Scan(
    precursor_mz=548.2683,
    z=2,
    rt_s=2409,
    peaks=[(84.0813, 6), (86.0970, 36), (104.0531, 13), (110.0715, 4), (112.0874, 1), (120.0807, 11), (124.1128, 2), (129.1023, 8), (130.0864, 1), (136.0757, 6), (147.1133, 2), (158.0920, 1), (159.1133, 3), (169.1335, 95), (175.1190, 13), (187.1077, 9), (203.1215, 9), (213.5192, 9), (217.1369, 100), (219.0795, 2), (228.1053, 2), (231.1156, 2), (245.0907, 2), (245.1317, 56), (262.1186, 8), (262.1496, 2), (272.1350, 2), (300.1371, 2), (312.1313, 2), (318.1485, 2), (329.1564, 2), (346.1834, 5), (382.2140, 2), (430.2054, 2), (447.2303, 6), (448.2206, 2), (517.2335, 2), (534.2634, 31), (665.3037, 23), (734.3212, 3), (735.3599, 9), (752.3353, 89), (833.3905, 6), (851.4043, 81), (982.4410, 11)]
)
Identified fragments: y1 (175.12) | y3 (346.18) | y4 (447.23) | y5 (534.26) | y6 (665.30) | y7 (752.34) | y8 (851.40) | y9 (982.44) | b2 (245.13) | y1-NH3 (158.09) | y2-NH3 (272.14) | y3-NH3 (329.16) | y4-NH3 (430.21) | y5-NH3 (517.23) | y7-H2O (734.32) | y8-H2O (833.39) | a2 (217.14) | VS-CO internal (159.11) | VS internal (187.11) | MV-CO internal (203.12) | SM internal (219.08) | MV internal (231.12) | MVS-H2O internal (300.14) | MVS internal (318.15) | immonium L/I (86.10) | immonium M (104.05) | immonium R-NH3 (112.09)
Best match: LMVSMSTGNR
Confidence: very high
Monoisotopic mass: 1094.5212 Da; Share of listed intensity explained: 75%; Bonds covered: 8 of 9; Neutral mass: 1094.522 Da; Residues the ladder does not order: G8-N9

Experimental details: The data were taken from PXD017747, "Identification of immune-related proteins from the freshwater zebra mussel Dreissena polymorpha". The sample material stems from Dreissena polymorpha. Digestion was done with trypsin. The mass spectrometer was Q Exactive HF.